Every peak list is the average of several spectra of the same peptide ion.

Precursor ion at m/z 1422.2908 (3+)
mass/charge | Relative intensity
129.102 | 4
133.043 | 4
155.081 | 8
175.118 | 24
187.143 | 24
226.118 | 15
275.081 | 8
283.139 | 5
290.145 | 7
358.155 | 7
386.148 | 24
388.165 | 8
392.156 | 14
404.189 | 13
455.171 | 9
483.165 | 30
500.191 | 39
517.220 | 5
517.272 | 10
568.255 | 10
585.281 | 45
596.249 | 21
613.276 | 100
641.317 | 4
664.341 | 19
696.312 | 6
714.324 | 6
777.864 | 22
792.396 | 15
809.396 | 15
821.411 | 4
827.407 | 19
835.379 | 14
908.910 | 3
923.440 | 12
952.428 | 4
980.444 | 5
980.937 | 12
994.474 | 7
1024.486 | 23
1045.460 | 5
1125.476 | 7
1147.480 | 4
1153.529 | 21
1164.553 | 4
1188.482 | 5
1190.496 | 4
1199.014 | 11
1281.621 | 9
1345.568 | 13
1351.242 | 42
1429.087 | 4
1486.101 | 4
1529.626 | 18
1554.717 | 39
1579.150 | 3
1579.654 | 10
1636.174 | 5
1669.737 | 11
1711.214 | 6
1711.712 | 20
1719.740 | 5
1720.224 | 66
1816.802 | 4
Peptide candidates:
1. TLPGAC(cam)NIPANVSNC(cam)NWFC(cam)EGSFNGSEKETMQFLNDR, probability 0.90
Chemical formula: C180H270N52O61S4 | Calculated monoisotopic mass: 4263.8507 Da | Matched intensity: 55% | Order not fixed by the main ion series: T1-N7, P9-E20, G21-N24, G25-E27
Peak identities: int PGAC(cam)NI (613.276); int PGAC(cam)N (500.191); y13 (1554.717); int PGAC(cam) (386.148); a2 (187.143); y1 (175.118); y8 (1024.486); y13²⁺ (777.864); y9 (1153.529); y29-NH3²⁺+i (1711.712); y5 (664.341); b8 (827.407); b8-H2O (809.396); y6 (792.396); int PGA (226.118); y3 (404.189); y7 (923.440); y4 (517.272); y10 (1281.621); int C(cam)NI (388.165); y2 (290.145); b7-H2O (696.312); b7 (714.324); y29-NH3²⁺ (1711.214); int PAN (283.139); y17²⁺ (980.444); y29²⁺ (1719.740); immonium C(cam) (133.043); y10²⁺ (641.317)

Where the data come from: The sample was prepared from Homo sapiens. The fragmentation method was HCD.